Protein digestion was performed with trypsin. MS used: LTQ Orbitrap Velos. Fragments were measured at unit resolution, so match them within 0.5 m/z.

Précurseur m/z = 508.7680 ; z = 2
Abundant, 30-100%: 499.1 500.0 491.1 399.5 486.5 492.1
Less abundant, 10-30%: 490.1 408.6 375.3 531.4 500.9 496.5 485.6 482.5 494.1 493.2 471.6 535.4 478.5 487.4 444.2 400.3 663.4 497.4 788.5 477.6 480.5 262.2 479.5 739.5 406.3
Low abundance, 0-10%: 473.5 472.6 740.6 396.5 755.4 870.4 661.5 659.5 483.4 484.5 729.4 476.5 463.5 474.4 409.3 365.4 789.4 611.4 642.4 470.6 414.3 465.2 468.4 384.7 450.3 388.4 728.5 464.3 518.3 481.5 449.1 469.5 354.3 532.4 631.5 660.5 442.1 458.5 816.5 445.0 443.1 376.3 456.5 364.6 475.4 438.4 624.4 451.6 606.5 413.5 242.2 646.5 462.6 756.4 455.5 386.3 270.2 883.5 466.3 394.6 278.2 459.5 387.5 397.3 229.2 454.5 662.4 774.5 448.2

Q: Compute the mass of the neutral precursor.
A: The calculation (m/z − 1.00728) × 2 returns 1015.521 Da.

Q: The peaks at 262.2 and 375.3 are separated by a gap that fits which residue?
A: The separation is 113.1, consistent with leucine or isoleucine (L/I) at residue mass 113.1.

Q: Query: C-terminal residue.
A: R (arginine).

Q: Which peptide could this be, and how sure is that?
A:
- LDEQGVISR (confidence 98%)

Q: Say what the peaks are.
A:
- 229.2: b2
- 262.2: y2
- 375.3: y3
- 376.3: y3 M+1
- 486.5: b4
- 487.4: b4 M+1
- 531.4: y5
- 532.4: y5 M+1
- 624.4: b6-H2O
- 659.5: y6
- 755.4: b7
- 756.4: b7 M+1
- 788.5: y7
- 789.4: y7 M+1

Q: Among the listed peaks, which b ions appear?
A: b2, b4 and b7.

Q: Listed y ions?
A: y2, y3, y5, y6 and y7.

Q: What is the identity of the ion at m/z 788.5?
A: You are looking at y7 at m/z 788.5, which corresponds to the last 7 residues (EQGVISR), charge 1+.